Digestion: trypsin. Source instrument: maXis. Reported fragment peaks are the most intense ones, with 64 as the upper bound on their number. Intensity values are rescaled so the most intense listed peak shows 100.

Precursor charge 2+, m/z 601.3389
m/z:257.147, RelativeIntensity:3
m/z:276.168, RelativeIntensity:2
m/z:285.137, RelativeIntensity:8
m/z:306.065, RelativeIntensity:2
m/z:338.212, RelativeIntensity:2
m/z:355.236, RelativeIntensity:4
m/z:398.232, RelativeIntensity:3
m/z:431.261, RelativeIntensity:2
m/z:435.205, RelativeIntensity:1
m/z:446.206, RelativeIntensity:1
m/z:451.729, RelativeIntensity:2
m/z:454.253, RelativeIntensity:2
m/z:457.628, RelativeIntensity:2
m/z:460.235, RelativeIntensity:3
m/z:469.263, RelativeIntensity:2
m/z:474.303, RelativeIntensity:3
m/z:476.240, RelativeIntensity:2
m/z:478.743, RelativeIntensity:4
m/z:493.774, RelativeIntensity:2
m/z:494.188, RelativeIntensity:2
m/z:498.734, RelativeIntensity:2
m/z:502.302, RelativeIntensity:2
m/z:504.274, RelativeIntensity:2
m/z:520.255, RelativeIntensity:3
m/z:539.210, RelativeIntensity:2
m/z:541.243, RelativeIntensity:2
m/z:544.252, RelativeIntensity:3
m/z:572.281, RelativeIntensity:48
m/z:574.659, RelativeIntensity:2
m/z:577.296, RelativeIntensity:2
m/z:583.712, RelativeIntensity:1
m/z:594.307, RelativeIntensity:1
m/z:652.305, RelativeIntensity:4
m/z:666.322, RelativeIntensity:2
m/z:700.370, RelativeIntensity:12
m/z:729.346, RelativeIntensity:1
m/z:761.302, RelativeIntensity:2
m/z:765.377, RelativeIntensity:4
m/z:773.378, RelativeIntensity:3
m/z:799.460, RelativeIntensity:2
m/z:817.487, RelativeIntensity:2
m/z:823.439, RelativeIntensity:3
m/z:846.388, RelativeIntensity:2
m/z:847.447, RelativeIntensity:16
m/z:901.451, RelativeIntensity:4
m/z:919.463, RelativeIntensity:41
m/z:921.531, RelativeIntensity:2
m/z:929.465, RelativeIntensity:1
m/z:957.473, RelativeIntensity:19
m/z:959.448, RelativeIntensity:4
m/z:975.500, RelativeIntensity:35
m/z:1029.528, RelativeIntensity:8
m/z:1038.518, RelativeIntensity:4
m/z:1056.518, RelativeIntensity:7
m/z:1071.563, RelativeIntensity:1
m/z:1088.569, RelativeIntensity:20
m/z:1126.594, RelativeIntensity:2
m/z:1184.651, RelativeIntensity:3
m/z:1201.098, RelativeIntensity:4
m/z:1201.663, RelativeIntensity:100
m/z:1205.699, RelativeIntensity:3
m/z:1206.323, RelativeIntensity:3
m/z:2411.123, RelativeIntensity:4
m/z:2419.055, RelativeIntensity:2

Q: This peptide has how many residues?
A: A total of 10 residues.

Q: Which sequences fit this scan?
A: {"IIQFKPGQDR": "99%"}

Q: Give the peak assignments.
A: 338.212 (b3-NH3), 355.236 (b3), 502.302 (b4), 572.281 (y5), 700.370 (y6), 847.447 (y7), 957.473 (y8-H2O), 975.500 (y8), 1071.563 (y9-NH3), 1088.569 (y9), 1201.663 (precursor)

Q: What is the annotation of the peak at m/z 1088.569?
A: m/z 1088.569 is y9: the last 9 residues (IQFKPGQDR), charge 1+.